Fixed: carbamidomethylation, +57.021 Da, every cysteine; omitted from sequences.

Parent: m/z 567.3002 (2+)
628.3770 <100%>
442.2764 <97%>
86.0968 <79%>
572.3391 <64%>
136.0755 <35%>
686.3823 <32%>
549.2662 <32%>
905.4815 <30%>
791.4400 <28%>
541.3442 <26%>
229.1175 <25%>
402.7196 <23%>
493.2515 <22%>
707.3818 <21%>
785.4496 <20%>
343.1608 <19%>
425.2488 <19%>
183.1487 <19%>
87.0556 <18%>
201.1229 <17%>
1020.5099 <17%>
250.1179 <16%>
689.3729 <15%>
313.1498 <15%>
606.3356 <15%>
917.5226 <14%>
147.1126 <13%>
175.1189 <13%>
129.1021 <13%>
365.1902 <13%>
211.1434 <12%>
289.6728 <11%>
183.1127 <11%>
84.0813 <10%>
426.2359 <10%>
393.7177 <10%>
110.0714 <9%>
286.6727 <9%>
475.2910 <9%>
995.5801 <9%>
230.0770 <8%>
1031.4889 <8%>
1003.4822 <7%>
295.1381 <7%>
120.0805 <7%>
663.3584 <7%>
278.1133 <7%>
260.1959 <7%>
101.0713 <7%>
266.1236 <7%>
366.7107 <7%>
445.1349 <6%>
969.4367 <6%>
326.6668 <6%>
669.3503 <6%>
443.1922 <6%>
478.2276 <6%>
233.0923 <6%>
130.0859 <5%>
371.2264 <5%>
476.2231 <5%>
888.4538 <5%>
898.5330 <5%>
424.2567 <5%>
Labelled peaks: 175.1189 -> y1, 442.2764 -> y4, 541.3442 -> y5, 628.3770 -> y6, 791.4400 -> y7, 905.4815 -> y8, 1020.5099 -> y9, 229.1175 -> b2, 343.1608 -> b3, 425.2488 -> y4-NH3, 888.4538 -> y8-NH3, 1003.4822 -> y9-NH3, 201.1229 -> a2, 230.0770 -> DN internal, 250.1179 -> NY-CO internal, 278.1133 -> NY internal, 86.0968 -> immonium L/I, 87.0556 -> immonium N, 136.0755 -> immonium Y
Assignment: LDNYSVPGLR [99%]
Monoisotopic mass: 1132.5877 Da
Precursor mass error: -1.6 ppm
Matched intensity: 50%
Source protein: Uncharacterized protein (PBR_0667, D8DZR0)
Residues: 243-252
Species: Segatella baroniae
Observed mass: 1132.586 Da
Apparently also in the isolation window: LNHQITPLVNPSQIK [z=3] - 147.1126 -> y1, 260.1959 -> y2, 365.1902 -> b3, 493.2515 -> b4, 572.3391 -> y5, 606.3356 -> b5, 686.3823 -> y6, 707.3818 -> b6, 785.4496 -> y7, 898.5330 -> y8, 917.5226 -> b8

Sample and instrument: Organism(s): Segatella baroniae B14. Experimental condition: strain: B14; material: cells; medium: M2-B. Proteins were subjected to digestion with trypsin. The instrument in this experiment was Q Exactive HF; ions were fragmented by HCD.